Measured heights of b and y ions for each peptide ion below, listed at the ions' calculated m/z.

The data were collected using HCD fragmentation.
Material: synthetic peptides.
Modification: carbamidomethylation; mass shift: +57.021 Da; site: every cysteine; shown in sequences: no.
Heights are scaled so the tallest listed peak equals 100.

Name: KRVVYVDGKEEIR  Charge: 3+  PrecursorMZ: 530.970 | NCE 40
[175.119, 38] = y1; [209.126, 2] = y3++; [242.174, 3] = b4++; [285.203, 8] = b2; [288.203, 56] = y2
[323.705, 9] = b5++; [337.695, 9] = y5++; [366.206, 25] = y6++; [373.240, 2] = b6++; [384.272, 6] = b3
[417.246, 30] = y3; [423.719, 9] = y7++; [430.753, 2] = b7++; [473.254, 2] = y8++; [483.340, 22] = b4
[523.311, 2] = b9++; [546.288, 100] = y4; [587.833, 5] = b10++; [646.404, 45] = b5; [652.354, 2] = b11++
[674.383, 11] = y5; [731.405, 47] = y6; [745.472, 11] = b6; [846.432, 49] = y7; [860.499, 34] = b7
[917.520, 11] = b8; [945.500, 7] = y8; [1045.615, 1] = b9; [1108.563, 1] = y9

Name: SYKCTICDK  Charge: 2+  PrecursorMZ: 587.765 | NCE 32
[147.113, 11] = y1; [251.103, 9] = b2; [262.140, 15] = y2; [379.198, 2] = b3; [398.670, 1] = y6++
[422.170, 38] = y3; [462.717, 72] = y7++; [535.254, 13] = y4; [539.228, 12] = b4; [544.249, 16] = y8++
[636.302, 29] = y5; [640.276, 4] = b5; [753.360, 5] = b6; [796.333, 100] = y6; [913.391, 1] = b7
[924.428, 53] = y7; [1028.418, 4] = b8; [1087.491, 1] = y8

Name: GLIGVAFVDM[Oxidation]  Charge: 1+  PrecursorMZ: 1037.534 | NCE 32
[166.053, 19] = y1; [171.113, 6] = b2; [281.080, 100] = y2; [284.197, 9] = b3; [341.218, 40] = b4
[380.149, 30] = y3; [440.287, 20] = b5; [511.324, 25] = b6; [527.217, 26] = y4; [598.254, 14] = y5
[658.392, 20] = b7; [697.323, 1] = y6; [754.344, 3] = y7; [757.461, 4] = b8; [867.428, 2] = y8
[872.488, 1] = b9